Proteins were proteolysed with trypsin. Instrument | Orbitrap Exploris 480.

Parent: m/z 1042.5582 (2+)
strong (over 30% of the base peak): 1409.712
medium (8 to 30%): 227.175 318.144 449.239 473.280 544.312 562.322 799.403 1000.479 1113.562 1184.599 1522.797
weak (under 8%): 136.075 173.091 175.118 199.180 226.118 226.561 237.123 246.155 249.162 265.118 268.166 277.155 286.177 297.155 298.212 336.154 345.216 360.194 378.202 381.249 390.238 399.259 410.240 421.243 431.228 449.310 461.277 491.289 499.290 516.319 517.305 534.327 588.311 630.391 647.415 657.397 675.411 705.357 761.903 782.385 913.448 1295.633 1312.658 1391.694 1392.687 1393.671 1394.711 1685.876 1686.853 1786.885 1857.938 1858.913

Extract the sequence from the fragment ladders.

Neutral precursor mass: 2083.102 Da, from m/z 1042.5582 at charge 2+.

From a start of water plus a proton (19.018), the y ions read from the C-terminal end:
y1 175.118: +156.100 = R
y2 246.155: +71.037 = A
y3 360.194: +114.039 = N
y4 473.280: +113.086 = L/I
y5 588.311: +115.031 = D
y7 799.403: +211.092 = a mass that would fit N + P
y8 913.448: +114.045 = N
y9 1000.479: +87.031 = S
y10 1113.562: +113.083 = L/I
y11 1184.599: +71.037 = A
y12 1312.658: +128.059 = Q
y13 1409.712: +97.054 = P
y14 1522.797: +113.085 = L/I
y 1857.938: +335.141 = a gap of unknown composition
Delta mass, final y ion to intact peptide (MH+): 226.17 = maybe L/I + L/I

b series from the N-terminal end, starting value H+ (1.007):
b2 227.175: +226.168 = maybe L/I + L/I
b3 298.212: +71.037 = A
b4 399.259: +101.047 = T
b5 562.322: +163.063 = Y
b6 675.411: +113.089 = L/I

Putting the steps together: [gap 226.168]ATYLPQALSN[gap 211.092]DLNAR. This is not a full sequence. Leu and Ile weigh the same, so both are written L.

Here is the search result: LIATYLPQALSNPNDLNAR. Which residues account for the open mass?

The gap of 226.168 is LI, calculated 226.168.
The gap of 211.092 is PN, calculated 211.096.
Calculated mass 2083.106 Da; observed 2083.102 Da.

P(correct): 99%
Labelled peaks: 175.118 [y1 +R], 246.155 [y2 +A], 360.194 [y3 +N], 473.280 [y4 +L], 588.311 [y5 +D], 799.403 [y7 +PN], 913.448 [y8 +N], 1000.479 [y9 +S], 1113.562 [y10 +L], 1184.599 [y11 +A], 1312.658 [y12 +Q], 1409.712 [y13 +P], 705.357 [y13 2+], 1522.797 [y14 +L], 761.903 [y14 2+], 1786.885 [y16 +TY], 1857.938 [y17 +A], 227.175 [b2 +LI], 298.212 [b3 +A], 399.259 [b4 +T], 562.322 [b5 +Y], 675.411 [b6 +L], 782.385 [y7-NH3], 1295.633 [y12-NH3], 1391.694 [y13-H2O], 1392.687 [y13-NH3], 381.249 [b4-H2O], 544.312 [b5-H2O], 657.397 [b6-H2O], 199.180 [a2], 534.327 [a5], 647.415 [a6], 173.091 [AT internal], 226.118 [PQ internal], 237.123 [TY-CO internal], 249.162 [YL-CO internal], 265.118 [TY internal], 268.166 [IAT-H2O internal], 277.155 [YL internal], 286.177 [IAT internal], 297.155 [PQA internal], 318.144 [ATY-H2O internal], 336.154 [ATY internal], 378.202 [TYL internal], 410.240 [LPQA internal], 449.239 [IATY internal], 136.075 [imm Y]